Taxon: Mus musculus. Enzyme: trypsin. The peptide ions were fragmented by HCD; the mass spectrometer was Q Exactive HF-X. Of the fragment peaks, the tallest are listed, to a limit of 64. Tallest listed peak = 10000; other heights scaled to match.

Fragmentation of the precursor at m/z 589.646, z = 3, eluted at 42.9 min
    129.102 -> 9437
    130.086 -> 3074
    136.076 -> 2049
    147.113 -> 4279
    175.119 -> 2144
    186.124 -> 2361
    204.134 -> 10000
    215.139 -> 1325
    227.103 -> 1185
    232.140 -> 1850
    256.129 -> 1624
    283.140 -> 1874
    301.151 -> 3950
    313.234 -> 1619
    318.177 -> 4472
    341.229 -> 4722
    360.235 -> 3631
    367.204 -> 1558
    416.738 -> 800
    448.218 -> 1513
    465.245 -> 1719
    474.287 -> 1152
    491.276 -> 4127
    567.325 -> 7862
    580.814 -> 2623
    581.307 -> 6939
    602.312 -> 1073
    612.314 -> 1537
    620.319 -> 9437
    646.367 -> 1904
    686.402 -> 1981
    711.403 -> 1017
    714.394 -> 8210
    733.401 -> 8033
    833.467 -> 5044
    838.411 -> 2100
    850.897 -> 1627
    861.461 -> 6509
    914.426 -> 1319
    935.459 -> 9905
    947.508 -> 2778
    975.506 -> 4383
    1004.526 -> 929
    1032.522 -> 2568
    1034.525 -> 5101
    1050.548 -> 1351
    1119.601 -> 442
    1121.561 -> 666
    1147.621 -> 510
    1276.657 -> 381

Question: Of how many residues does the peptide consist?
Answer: 16 amino acid residues.

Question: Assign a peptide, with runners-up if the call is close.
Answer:
1. RLGFATSSDVIEMKGR (confident)

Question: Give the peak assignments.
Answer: 175.119 -> y(1), 232.140 -> y(2), 360.235 -> y(3), 367.204 -> b(7) 2+, 416.738 -> y(7) 2+, 465.245 -> y(8)-H2O 2+, 474.287 -> b(4), 491.276 -> y(4), 602.312 -> y(5)-H2O, 620.319 -> y(5), 646.367 -> b(6), 733.401 -> b(7), 935.459 -> b(9), 947.508 -> y(8), 1034.525 -> b(10), 1121.561 -> y(10), 1147.621 -> b(11), 1276.657 -> b(12)

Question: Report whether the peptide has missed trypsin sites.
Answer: Cleavage was missed after R1 and K14, for a total of 2.

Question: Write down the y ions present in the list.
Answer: y1, y2, y3, y4, y5, y7, y8 and y10.

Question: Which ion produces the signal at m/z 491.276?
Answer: At m/z 491.276 the ion is y(4), which denotes the last 4 residues (MKGR), charge 1+.